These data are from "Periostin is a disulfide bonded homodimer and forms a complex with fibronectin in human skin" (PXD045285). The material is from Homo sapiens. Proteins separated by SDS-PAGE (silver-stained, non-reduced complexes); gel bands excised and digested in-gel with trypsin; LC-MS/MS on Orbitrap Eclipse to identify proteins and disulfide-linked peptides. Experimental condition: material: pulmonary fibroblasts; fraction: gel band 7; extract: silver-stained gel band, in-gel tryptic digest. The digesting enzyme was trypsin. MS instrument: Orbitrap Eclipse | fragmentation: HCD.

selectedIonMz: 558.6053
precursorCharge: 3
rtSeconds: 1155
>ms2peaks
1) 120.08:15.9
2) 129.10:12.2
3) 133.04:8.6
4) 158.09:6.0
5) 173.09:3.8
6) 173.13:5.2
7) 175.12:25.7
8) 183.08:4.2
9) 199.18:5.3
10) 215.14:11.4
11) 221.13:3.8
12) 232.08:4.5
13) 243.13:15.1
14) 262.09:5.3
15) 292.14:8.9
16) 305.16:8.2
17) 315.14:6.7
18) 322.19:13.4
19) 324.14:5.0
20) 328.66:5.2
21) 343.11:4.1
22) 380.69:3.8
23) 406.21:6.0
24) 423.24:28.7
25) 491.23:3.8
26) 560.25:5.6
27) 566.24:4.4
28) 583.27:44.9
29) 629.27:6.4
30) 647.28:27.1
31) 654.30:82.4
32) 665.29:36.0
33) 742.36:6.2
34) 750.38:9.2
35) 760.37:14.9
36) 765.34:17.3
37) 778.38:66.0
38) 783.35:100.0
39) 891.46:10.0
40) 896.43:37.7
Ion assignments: y6+ (783.35), y5+ (654.30), b7+ (778.38), y4+ (583.27), y7+ (896.43), b6+ (665.29), y3+ (423.24), b6-H2O+ (647.28), y1+ (175.12), y6-H2O+ (765.34), F immonium (120.08), int. LE (243.13), b7-H2O+ (760.37), y2+ (322.19), int. LE-CO (215.14), b8+ (891.46), a7+ (750.38), y4++ (292.14), C(cam) immonium (133.04), y2-NH3+ (305.16), y1-NH3+ (158.09), y3-NH3+ (406.21), b5-H2O+ (560.25), int. C[+71.0371]S (262.09), b6-H2O++ (324.14), int. AC[+57.0215] (232.08), y4-NH3+ (566.24), b7-H2O++ (380.69), b4+ (491.23)
Possible peptides:
1. KC[+71.0371]STSSLLEAC[+57.0215]TFR [more likely than not]
Measured neutral mass: 1672.794 Da